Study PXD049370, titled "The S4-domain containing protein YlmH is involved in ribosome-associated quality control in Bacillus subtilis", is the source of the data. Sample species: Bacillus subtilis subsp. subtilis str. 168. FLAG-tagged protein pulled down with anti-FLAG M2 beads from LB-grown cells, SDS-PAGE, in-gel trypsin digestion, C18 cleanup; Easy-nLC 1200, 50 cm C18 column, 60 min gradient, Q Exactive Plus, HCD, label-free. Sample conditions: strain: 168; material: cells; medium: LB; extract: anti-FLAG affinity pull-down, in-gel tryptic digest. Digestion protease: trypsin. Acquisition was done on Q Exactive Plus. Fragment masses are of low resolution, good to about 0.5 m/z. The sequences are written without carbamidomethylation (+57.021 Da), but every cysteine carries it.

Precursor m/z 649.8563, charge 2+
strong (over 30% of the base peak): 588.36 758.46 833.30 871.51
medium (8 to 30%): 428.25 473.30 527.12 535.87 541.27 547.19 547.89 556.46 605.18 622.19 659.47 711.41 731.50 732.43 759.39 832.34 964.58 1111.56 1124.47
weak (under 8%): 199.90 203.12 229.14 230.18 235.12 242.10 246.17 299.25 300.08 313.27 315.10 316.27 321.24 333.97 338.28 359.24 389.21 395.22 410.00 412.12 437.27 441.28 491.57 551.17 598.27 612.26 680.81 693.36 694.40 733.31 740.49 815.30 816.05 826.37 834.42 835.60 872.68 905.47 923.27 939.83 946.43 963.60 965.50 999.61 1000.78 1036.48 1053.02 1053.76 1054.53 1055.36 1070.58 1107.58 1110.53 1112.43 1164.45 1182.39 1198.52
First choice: LDAQLVADNIAR - very strong, 99%
Mass error: -0.7 ppm
Protein match: Small ribosomal subunit protein uS3 (rpsC, P21465)
Protein positions: 110-121
Taxon: Bacillus subtilis
Termini: one end was not made by the enzyme
Residues the ladder does not order: L1-D2
Interpreted peaks:
246.17 → y_2
300.08 → b_3
359.24 → y_3
428.25 → b_4
473.30 → y_4
535.87 → y_10++
541.27 → b_5
588.36 → y_5
659.47 → y_6
693.36 → b_7-H2O
694.40 → b_7-NH3
711.41 → b_7
740.49 → y_7-H2O
758.46 → y_7
759.39 → y_7 iso1
826.37 → b_8
871.51 → y_8
872.68 → y_8 iso1
999.61 → y_9
1000.78 → y_9 iso1
1036.48 → b_10-NH3
1070.58 → y_10
1107.58 → b_11-NH3
1124.47 → b_11